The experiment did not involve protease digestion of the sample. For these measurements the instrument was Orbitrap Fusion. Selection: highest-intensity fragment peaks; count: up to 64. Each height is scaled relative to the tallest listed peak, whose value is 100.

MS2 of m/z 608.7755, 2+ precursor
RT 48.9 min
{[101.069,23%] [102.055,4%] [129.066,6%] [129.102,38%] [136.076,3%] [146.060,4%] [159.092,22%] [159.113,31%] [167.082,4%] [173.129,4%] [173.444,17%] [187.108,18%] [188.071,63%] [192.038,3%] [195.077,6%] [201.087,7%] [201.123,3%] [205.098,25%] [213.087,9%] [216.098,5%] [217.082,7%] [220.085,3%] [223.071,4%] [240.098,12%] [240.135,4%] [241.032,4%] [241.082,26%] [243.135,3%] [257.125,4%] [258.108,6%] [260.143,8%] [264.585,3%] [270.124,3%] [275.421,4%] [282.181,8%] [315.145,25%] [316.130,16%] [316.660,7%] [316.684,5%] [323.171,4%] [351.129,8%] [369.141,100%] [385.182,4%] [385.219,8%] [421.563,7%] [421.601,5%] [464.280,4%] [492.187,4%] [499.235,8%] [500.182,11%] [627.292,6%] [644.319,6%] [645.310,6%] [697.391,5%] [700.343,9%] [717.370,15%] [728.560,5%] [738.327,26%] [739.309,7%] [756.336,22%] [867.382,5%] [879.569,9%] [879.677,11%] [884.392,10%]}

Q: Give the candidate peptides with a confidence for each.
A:
1) [Gln->pyro-Glu]-QEQMKQQQW [0.99]

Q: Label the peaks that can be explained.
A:
205.098,y1 +W
717.370,y5
241.082,b2 +[Gln->pyro-Glu]-QE
369.141,b3 +Q
500.182,b4 +M
756.336,b6 +KQ
884.392,b7 +Q
315.145,y2-H2O
316.130,y2-NH3
700.343,y5-NH3
223.071,b2-H2O
351.129,b3-H2O
738.327,b6-H2O
739.309,b6-NH3
213.087,a2
240.098,int(EQ-H2O)
257.125,int(QQ)
258.108,int(EQ)
260.143,int(MK)
385.182,int(QQQ)
385.219,int(KQQ)
102.055,immonium E
159.092,immonium W

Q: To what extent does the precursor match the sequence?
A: The mass error is +1.8 ppm, as the calculated m/z is 608.7744.